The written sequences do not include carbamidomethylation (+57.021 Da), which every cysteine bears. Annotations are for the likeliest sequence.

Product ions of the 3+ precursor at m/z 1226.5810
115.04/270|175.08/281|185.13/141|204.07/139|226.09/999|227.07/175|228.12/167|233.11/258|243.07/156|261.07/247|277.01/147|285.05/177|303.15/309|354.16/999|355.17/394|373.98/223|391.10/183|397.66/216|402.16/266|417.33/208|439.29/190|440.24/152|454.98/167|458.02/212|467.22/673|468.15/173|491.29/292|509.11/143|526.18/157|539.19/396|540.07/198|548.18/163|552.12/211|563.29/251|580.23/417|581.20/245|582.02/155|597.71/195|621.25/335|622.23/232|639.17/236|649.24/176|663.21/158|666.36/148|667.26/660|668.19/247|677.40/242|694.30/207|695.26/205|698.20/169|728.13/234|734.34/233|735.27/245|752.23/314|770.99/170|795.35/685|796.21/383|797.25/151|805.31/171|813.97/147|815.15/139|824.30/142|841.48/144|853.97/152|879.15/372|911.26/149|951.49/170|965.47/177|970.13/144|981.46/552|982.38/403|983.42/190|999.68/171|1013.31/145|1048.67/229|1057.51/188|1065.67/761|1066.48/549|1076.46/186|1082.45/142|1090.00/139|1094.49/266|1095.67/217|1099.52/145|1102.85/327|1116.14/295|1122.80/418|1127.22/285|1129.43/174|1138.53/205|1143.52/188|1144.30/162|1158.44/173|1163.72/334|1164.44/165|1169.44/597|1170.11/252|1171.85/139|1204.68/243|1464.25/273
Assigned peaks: y1 +R at 175.08, y2 +Q at 303.15, y3 +V at 402.16, y4 +H at 539.19, y5 +Q at 667.26, y6 +Q at 795.35, y7 +W at 981.46, y7 2+ at 491.29, y8 +L at 1094.49, y17 2+ at 1065.67, y18 2+ +N at 1122.80, y28 3+ at 1169.44, b5 at 526.18, b7 +LL at 752.23, y5-H2O at 649.24, b6-H2O at 621.25, b7-H2O at 734.34, y5 iso1 at 668.19, y6 iso1 at 796.21, y7 iso1 at 982.38, y8 iso1 at 1095.67
Likeliest peptide: ATPQQLLNFEEYNPYLMDDSDVLWQQHVQR (0.99)
Modified residues: none; Molecular formula: C164H241N43O52S; Monoisotopic mass: 3676.7256 Da; Precursor mass error: -1.2 ppm; Bond coverage: 13 of 29; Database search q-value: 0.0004; Protein's organism: Drosophila melanogaster; Observed mass: 3676.721 Da; Order not shown by the fragments: A1-T2, P3-Q5, N8-Y12, P14-V22

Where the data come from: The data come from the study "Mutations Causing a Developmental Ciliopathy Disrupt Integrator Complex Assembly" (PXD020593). Species listed for the study: Drosophila melanogaster and Homo sapiens. Conditions of this sample: strain: S2. Peptides were produced with trypsin as the protease. Spectra were acquired on Orbitrap Fusion. Fragment masses are of low resolution, good to about 0.5 m/z.